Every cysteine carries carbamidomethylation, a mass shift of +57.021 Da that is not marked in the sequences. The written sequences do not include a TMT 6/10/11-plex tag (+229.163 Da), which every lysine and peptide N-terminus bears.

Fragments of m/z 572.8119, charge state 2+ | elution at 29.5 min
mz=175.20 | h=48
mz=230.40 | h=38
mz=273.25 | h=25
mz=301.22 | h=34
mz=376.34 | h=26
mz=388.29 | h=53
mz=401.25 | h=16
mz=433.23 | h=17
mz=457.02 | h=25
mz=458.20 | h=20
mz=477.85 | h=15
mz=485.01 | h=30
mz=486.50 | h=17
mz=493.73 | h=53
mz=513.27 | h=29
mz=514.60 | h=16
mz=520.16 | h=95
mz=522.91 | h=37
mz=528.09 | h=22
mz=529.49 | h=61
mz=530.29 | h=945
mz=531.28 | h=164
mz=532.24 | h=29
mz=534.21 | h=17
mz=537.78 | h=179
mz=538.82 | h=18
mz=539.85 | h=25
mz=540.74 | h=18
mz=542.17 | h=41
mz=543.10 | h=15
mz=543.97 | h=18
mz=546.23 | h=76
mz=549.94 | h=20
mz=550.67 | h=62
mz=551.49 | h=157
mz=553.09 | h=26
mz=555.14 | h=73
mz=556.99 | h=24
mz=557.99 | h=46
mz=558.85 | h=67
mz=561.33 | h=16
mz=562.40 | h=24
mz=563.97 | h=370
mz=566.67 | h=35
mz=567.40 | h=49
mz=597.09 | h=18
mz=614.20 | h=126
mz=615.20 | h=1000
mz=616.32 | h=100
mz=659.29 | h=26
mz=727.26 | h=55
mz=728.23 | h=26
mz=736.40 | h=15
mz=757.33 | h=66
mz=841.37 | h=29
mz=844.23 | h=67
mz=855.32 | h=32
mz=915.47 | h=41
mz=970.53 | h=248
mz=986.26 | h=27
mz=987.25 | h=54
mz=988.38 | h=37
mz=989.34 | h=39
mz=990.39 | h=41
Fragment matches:
- 175.20: y1
- 757.33: y6
- 301.22: b1
- 388.29: b2
- 614.20: b4
- 727.26: b5
- 855.32: b6
- 970.53: b7
- 513.27: y4-H2O
- 563.97: precursor-H2O++
- 728.23: b5 13C
Ranking:
  ASPEIQDR, 0.99
Chemical formula: C45[13C]4H82N13[15N]O17 | Mass error: +0.5 ppm | Source protein: Voltage-dependent T-type calcium channel subunit alpha (Cacna1g, Q5SUF7) | Organism: Mus musculus | Measured neutral mass: 1143.609 Da

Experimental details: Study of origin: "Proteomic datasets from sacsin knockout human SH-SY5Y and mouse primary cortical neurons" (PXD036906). Sampled organism(s): Mus musculus. Peptides were generated by digestion with trypsin. Precursors were fragmented using CID. Fragment masses are of low resolution, good to about 0.5 m/z.